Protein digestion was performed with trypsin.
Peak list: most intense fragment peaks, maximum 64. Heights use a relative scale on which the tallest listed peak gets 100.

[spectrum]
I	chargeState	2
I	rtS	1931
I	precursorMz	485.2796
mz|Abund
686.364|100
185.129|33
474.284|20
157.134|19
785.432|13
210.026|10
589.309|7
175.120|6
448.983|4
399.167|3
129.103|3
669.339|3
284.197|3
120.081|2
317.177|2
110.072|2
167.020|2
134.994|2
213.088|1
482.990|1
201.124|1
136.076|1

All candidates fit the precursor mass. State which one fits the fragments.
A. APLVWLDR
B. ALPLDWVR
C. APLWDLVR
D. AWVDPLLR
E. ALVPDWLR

Choose E, ALVPDWLR. For the b and y ions, the match counts are 2 for A, 3 for B, 1 for C, 1 for D and 7 for E.

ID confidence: confident, 99%
Peaks accounted for:
  175.12 y1
  474.28 y3
  589.31 y4
  686.36 y5
  785.43 y6
  185.13 b2
  284.20 b3
  669.34 y5-17
  157.13 a2
  213.09 PD internal
  399.17 PDW internal